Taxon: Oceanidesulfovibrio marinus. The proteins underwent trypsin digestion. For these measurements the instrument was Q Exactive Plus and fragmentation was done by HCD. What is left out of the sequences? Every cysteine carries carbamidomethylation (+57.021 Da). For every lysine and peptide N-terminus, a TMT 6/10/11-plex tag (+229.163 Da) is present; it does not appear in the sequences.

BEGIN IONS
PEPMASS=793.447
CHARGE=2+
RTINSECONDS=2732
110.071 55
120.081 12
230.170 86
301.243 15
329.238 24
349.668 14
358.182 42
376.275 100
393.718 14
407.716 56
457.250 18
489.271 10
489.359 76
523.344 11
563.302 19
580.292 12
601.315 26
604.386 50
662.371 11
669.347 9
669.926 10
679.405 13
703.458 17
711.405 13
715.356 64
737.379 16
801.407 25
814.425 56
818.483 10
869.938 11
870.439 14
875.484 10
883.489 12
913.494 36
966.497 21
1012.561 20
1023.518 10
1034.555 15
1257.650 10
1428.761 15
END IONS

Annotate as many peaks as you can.
376.275: y1+ +K; 523.344: y2+ +F; 711.405: y4+ +GM; 883.489: y6+ +TA; 1257.650: y9+ +CTL; 329.238: b1+ +V; 489.271: b2+ +C; 875.484: b6+; 301.243: a1+; 120.081: imm. F; 230.170: cleaved tag

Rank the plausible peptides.
1. VCTLTAGMFK (99%)

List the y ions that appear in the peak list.
y1, y2, y4, y6 and y9.

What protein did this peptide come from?
DedA family protein (DQK91_06915, A0A6P1ZIN1), residues 124 to 133.

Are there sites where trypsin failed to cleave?
Zero missed sites.

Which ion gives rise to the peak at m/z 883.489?
The signal at m/z 883.489 corresponds to y6+, namely the last 6 residues (TAGMFK), charge 1+.